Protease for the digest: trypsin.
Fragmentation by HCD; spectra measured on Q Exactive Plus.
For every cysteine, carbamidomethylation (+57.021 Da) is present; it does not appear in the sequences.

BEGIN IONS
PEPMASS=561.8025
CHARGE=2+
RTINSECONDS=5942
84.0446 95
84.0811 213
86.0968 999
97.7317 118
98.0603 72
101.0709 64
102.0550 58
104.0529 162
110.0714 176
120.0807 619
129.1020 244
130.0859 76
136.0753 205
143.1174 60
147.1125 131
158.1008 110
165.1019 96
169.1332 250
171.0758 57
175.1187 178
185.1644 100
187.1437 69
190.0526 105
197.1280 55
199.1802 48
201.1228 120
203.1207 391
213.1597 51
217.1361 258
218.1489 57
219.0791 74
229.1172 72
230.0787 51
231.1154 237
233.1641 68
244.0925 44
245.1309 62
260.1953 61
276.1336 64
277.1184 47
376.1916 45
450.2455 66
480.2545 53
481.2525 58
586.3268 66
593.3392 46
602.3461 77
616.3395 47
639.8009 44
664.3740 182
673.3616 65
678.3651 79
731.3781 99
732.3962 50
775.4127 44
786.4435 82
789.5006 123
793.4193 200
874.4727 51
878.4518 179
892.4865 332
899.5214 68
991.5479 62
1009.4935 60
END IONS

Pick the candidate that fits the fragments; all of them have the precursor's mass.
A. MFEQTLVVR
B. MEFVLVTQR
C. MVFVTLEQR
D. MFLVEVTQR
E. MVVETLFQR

E fits best. How many b and y ions match? 2 for A, 2 for B, 4 for C, 2 for D and 8 for E.

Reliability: 0.99
Fragment assignments:
- 84.0446: imm E-H2O
- 86.0968: imm L/I
- 101.0709: imm Q
- 102.0550: imm E
- 104.0529: imm M
- 120.0807: imm F
- 175.1187: y1+
- 201.1228: VE-CO internal
- 203.1207: a2+
- 229.1172: VE internal
- 231.1154: b2+
- 276.1336: FQ internal
- 450.2455: y3+
- 664.3740: y5+
- 673.3616: b6+
- 775.4127: y6-H2O+
- 793.4193: y6+
- 874.4727: y7-H2O+
- 892.4865: y7+
- 991.5479: y8+